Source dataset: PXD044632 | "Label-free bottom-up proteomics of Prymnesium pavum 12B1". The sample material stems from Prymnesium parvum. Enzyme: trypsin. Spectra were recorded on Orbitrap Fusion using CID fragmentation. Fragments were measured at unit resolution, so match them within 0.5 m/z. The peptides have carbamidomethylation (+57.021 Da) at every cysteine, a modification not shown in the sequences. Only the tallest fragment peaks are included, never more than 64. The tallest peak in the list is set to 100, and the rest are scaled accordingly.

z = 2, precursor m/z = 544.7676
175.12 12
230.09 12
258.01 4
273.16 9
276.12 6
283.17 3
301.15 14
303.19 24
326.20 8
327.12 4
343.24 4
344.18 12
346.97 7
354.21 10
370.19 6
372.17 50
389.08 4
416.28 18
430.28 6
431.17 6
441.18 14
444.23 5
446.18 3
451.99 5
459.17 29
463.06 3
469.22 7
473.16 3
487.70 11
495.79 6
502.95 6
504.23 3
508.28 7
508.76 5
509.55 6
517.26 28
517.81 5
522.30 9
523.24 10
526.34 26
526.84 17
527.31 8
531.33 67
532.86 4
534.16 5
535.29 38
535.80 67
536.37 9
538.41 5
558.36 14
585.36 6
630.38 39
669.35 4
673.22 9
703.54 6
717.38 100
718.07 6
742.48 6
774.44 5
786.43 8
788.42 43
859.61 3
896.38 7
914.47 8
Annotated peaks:
y1: 175.12
b3: 230.09
a4: 273.16
b4-H2O: 283.17
b4: 301.15
y2: 303.19
a5: 344.18
b5-H2O: 354.21
b5: 372.17
y3: 416.28
y8^2+: 430.28
b6-H2O: 441.18
b6: 459.17
y9^2+: 487.70
y4: 531.33
p-H2O^2+: 535.80
b7: 558.36
y5: 630.38
b8: 673.22
y6: 717.38
b9: 786.43
y7: 788.42
y8: 859.61
b10-H2O: 896.38
b10: 914.47
Candidate: GGDAASVDLQR, probability 99%
Elemental formula: C43H73N15O18; Calculated mass: 1087.5258 Da; Protein match: Rab GDP dissociation inhibitor (AB1Y20_003888, A0AB34J913); Protein positions: 73-83; Organism: Prymnesium parvum; Neutral mass: 1087.521 Da; Stretches of unproven order: none